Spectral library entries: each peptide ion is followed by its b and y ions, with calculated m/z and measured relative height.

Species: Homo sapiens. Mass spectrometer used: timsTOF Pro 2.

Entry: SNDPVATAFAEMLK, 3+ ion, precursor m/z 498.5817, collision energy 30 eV
591.317 / 1.00 [y5]
520.280 / 0.41 [y4]
260.197 / 0.40 [y2]
513.230 / 0.37 [b5]
414.162 / 0.36 [b4]
738.385 / 0.35 [y6]
391.237 / 0.35 [y3]
584.267 / 0.29 [b6]
296.162 / 0.28 [y5^2]
491.257 / 0.25 [y9^2]
910.470 / 0.23 [y8]
317.109 / 0.19 [b3]
756.352 / 0.19 [b8]
809.423 / 0.08 [y7]
1080.576 / 0.04 [y10]

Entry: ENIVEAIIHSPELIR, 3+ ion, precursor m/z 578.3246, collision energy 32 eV
639.364 / 1.00 [y11^2]
851.473 / 0.69 [y7]
745.440 / 0.63 [y13^2]
627.382 / 0.58 [y5]
714.414 / 0.55 [y6]
482.782 / 0.50 [y8^2]
688.898 / 0.49 [y12^2]
1148.679 / 0.40 [y10]
574.843 / 0.39 [y10^2]
244.093 / 0.36 [b2]
357.177 / 0.35 [b3]
426.240 / 0.29 [y7^2]
456.245 / 0.26 [b4]
288.203 / 0.25 [y2]
964.557 / 0.19 [y8]
401.287 / 0.05 [y3]
769.409 / 0.05 [b7]

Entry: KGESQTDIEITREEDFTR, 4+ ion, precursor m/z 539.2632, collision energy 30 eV
583.794 / 1.00 [y9^2]
648.315 / 0.46 [y10^2]
704.857 / 0.38 [y11^2]
746.332 / 0.33 [b7]
812.894 / 0.32 [y13^2]
316.156 / 0.29 [b6^2]
762.370 / 0.28 [y12^2]
920.440 / 0.28 [y15^2]
530.257 / 0.25 [b5]
744.370 / 0.24 [b13^2]
527.252 / 0.21 [y8^2]
631.305 / 0.17 [b6]
859.416 / 0.16 [b8]
990.463 / 0.16 [b17^2]
476.728 / 0.15 [y7^2]
667.305 / 0.15 [y5]
988.458 / 0.14 [b9]
423.235 / 0.13 [y3]
1053.496 / 0.13 [y8]
796.347 / 0.06 [y6]

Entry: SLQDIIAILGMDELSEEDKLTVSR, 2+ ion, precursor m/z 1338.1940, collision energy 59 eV
444.209 / 1.00 [b4]
361.219 / 0.80 [y3]
1520.744 / 0.73 [y13]
462.267 / 0.71 [y4]
818.473 / 0.69 [y7]
703.446 / 0.68 [y6]
329.182 / 0.55 [b3]
670.377 / 0.49 [b6]
854.498 / 0.47 [b8]
1076.558 / 0.45 [y9]
557.293 / 0.42 [b5]
741.414 / 0.41 [b7]
1163.590 / 0.41 [y10]
1024.604 / 0.40 [b10]
967.582 / 0.39 [b9]
1399.714 / 0.34 [b13]
1405.717 / 0.33 [y12]
575.351 / 0.15 [y5]
947.516 / 0.07 [y8]